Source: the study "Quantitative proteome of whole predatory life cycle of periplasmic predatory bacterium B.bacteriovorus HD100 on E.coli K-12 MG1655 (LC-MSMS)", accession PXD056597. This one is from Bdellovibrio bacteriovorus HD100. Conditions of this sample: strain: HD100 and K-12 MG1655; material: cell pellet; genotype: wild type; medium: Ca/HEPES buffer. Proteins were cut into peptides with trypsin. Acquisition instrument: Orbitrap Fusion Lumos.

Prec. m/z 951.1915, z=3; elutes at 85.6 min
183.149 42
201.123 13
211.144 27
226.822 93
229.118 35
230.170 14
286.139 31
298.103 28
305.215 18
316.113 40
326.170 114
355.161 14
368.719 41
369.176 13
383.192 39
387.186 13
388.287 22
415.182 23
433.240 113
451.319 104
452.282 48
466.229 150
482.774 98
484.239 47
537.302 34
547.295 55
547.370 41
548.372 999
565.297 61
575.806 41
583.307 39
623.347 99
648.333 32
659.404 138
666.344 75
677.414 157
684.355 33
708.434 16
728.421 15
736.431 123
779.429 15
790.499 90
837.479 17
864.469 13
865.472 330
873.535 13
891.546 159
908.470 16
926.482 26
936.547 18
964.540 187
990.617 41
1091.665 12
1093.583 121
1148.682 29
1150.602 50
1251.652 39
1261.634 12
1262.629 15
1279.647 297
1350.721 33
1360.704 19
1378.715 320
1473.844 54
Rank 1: [TMTpro]-FGNLEVEGEVPLDGTVTLEPK[TMTpro], probability 99%
Molecular formula: C116[13C]14H209N25[15N]4O41 | Calculated mass: 2850.5512 Da | Error: +0.5 ppm | Share of listed intensity explained: 80% | Cleavages seen: 17 of 20 | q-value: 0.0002 | Measured neutral mass: 2850.553 Da
Ions assigned: 451.32 y1+ +K[TMTpro], 548.37 y2+ +P, 677.41 y3+ +E, 790.50 y4+ +L, 891.55 y5+ +T, 990.62 y6+ +V, 1091.67 y7+ +T, 1148.68 y8+ +G, 1473.84 y11+ +PLD, 452.28 b1+ +[TMTpro]-F, 623.35 b3+ +GN, 736.43 b4+ +L, 865.47 b5+ +E, 964.54 b6+ +V, 1093.58 b7+ +E, 1150.60 b8+ +G, 1279.65 b9+ +E, 1378.72 b10+ +V, 659.40 y3-H2O+, 873.54 y5-H2O+, 728.42 y11-H2O++, 1261.63 b9-H2O+, 1262.63 b9-NH3+, 1360.70 b10-H2O+, 708.43 a4+, 837.48 a5+, 936.55 a6+, 1251.65 a9+, 1350.72 a10+, 183.15 internal PL-CO, 201.12 internal TV, 211.14 internal PL, 229.12 internal EV, 286.14 internal VEG, 298.10 internal EGE-H2O, 316.11 internal EGE, 326.17 internal EVP, 383.19 internal GEVP, 387.19 internal LDGT, 415.18 internal EVEG, 484.24 internal PLDGT, 583.31 internal PLDGTV, 305.22 cleaved tag